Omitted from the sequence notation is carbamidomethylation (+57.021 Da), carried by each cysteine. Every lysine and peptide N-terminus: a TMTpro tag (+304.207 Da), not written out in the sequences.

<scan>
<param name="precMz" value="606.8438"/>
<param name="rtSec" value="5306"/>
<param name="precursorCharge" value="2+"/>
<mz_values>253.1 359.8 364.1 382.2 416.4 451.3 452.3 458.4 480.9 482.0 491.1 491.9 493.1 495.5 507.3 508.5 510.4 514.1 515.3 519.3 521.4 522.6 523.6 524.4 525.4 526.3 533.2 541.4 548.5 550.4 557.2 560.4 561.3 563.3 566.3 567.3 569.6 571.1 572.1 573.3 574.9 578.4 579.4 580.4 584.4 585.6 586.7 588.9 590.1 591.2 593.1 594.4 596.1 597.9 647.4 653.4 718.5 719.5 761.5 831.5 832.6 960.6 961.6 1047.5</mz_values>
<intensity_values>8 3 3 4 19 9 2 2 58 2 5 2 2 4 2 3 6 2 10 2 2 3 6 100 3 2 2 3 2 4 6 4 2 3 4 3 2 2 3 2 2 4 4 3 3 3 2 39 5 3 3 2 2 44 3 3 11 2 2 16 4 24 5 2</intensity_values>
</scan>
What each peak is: 253.1 [y(2) +SF], 382.2 [y(3) +E], 566.3 [y(5) +AL], 653.4 [y(6) +S], 560.4 [b(3) +AAL], 647.4 [b(4) +S], 718.5 [b(5) +A], 831.5 [b(6) +L], 960.6 [b(7) +E], 1047.5 [b(8) +S], 364.1 [y(3)-H2O], 597.9 [precursor-H2O 2+], 561.3 [b(3) 13C], 719.5 [b(5) 13C], 832.6 [b(6) 13C], 961.6 [b(7) 13C]
Match: AALSALESF, very high
Mods: only the fixed ones
Calculated monoisotopic mass: 1211.6722 Da
Intensity explained: 28%
Bond coverage: 6 of 8
Protein's organism: Homo sapiens
Termini: one end was not made by the enzyme

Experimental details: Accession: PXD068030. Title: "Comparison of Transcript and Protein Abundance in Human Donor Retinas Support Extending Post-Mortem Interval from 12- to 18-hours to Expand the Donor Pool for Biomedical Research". In terms of species, the sample is from Homo sapiens. Sample conditions: material: retina (macular punch inferior to fovea); mixed in multiplex: post-mortem interval 12 h and 18 h, 7 donors; fraction: high pH fraction 24% acetonitrile. Digestion of the proteins employed trypsin. Note that the data were acquired on Orbitrap Eclipse with CID fragmentation. Fragment m/z values are accurate only to about 0.5.